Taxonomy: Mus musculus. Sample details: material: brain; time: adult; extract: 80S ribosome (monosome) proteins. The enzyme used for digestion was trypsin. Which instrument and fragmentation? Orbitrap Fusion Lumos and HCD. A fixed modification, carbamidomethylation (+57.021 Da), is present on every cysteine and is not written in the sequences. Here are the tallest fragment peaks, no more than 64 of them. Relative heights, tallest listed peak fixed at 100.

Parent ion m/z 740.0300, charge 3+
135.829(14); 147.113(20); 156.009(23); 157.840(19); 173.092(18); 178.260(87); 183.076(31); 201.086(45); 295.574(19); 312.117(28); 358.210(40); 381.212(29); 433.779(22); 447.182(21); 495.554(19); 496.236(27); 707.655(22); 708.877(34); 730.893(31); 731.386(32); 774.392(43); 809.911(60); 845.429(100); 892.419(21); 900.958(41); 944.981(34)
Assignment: EAEAQAAMEANSEGSLTRPKK, 90%
Chemical formula: C90H152N28O35S | Monoisotopic mass: 2217.0696 Da | Precursor error: -0.6 ppm | Share of listed intensity explained: 47% | Protein: Complexin-1 (Cplx1, P63040) | Precursor neutral mass: 2217.068 Da | Residues the ladder does not order: E1-A2, A4-Q5, E9-K20
Fragment annotation: y1 at 147.113; a2 at 173.092; b2-H2O at 183.076; b2 at 201.086; b3-H2O at 312.117; y13(2+) at 708.877; y14(2+) at 774.392; y15(2+) at 809.911; y16(2+) at 845.429; y18(2+) at 944.981